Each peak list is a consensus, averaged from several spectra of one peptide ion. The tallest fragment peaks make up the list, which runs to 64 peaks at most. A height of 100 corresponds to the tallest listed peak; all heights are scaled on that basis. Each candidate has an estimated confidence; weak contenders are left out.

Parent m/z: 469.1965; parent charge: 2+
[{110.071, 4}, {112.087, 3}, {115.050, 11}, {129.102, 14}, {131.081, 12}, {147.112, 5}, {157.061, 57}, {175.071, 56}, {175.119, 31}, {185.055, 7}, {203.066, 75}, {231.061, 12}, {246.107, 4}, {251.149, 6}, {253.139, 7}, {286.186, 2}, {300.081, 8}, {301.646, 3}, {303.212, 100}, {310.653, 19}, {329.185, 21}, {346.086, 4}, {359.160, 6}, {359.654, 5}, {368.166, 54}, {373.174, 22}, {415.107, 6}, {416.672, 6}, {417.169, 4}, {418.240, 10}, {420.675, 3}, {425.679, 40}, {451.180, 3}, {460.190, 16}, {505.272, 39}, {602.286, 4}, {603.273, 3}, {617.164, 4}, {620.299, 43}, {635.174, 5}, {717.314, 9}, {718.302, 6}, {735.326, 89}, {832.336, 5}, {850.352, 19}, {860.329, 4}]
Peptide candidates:
#1 SDDDSDKR [almost certain]
Calculated mass: 936.3785 Da; Source protein: Uncharacterized tRNA/rRNA methyltransferase YfiF (yfiF, P0AGJ5); Species: Escherichia coli; Stretches of unproven order: none
Explained peaks:
[{110.071, 4} [?], {112.087, 3} [Imm-R-NH3], {115.050, 11} [?], {129.102, 14} [?], {131.081, 12} [?], {147.112, 5} [?], {157.061, 57} [?], {175.071, 56} [a2], {175.119, 31} [y1], {185.055, 7} [b2-H2O], {203.066, 75} [b2], {231.061, 12} [int(DD)], {246.107, 4} [?], {251.149, 6} [?], {253.139, 7} [y4++], {286.186, 2} [y2-NH3], {300.081, 8} [b3-H2O], {301.646, 3} [y5-H2O++], {303.212, 100} [y2], {310.653, 19} [y5++], {329.185, 21} [?], {346.086, 4} [int(DDD)], {359.160, 6} [y6-H2O++], {359.654, 5} [y6-NH3++], {368.166, 54} [y6++], {373.174, 22} [?], {415.107, 6} [b4-H2O], {416.672, 6} [y7-H2O++], {417.169, 4} [y7-NH3++], {418.240, 10} [y3], {420.675, 3} [?], {425.679, 40} [y7++], {451.180, 3} [?], {460.190, 16} [p-H2O++], {505.272, 39} [y4], {602.286, 4} [y5-H2O], {603.273, 3} [y5-NH3], {617.164, 4} [b6-H2O], {620.299, 43} [y5], {635.174, 5} [b6], {717.314, 9} [y6-H2O], {718.302, 6} [y6-NH3], {735.326, 89} [y6], {832.336, 5} [y7-H2O], {850.352, 19} [y7], {860.329, 4} [?]]

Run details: Sample species: Escherichia coli. The fragments were produced by HCD.